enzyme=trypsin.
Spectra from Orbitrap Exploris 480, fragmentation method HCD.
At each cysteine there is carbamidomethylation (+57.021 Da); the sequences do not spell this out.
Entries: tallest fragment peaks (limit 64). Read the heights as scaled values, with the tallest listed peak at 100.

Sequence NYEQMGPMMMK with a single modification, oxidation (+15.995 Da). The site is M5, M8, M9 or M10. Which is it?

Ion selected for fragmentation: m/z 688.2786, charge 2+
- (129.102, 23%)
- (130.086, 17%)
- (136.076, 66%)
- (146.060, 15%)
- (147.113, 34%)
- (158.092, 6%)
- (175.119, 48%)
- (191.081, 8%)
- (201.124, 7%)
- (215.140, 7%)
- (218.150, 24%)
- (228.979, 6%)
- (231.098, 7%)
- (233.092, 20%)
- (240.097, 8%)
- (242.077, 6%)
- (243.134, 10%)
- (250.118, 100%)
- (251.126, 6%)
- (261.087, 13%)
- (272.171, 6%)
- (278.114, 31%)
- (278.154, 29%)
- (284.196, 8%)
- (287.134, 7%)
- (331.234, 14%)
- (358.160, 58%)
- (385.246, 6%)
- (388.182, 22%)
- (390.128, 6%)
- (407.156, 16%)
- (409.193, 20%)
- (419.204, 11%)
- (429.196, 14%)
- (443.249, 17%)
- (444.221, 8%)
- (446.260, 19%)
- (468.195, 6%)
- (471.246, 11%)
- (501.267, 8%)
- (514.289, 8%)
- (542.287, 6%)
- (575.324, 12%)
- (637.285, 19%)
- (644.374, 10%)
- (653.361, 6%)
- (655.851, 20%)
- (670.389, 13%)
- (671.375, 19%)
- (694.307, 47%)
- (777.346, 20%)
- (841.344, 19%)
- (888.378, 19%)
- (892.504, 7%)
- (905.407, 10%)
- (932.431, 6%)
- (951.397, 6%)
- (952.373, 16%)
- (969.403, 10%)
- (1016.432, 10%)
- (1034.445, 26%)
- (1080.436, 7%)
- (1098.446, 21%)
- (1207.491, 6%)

The modified residue is M5: NYEQM(+15.99)GPMMMK. Placement on M5 fits y5 at 637.285 and y6 at 694.307; placement on M8 does not. With the modification on M5 there is a fit to y3 at 409.193, y5 at 637.285 and y6 at 694.307; with it on M9 there is not. There is a fit between y2 at 278.154, y3 at 409.193 and y6 at 694.307 and M5, and none between y2 at 278.154, y3 at 409.193 and y6 at 694.307 and M10.

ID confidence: 0.99
Peaks accounted for:
  129.102 y1-H2O
  130.086 y1-NH3
  136.076 imm Y
  147.113 y1
  250.118 a2
  261.087 b2-NH3
  278.114 b2
  278.154 y2
  390.128 b3-NH3
  407.156 b3
  409.193 y3
  637.285 y5
  694.307 y6
  777.346 y7-CH4SO
  841.344 y7
  905.407 y8-CH4SO
  952.373 y8-NH3
  969.403 y8
  1034.445 y9-CH4SO
  1080.436 y9-H2O
  1098.446 y9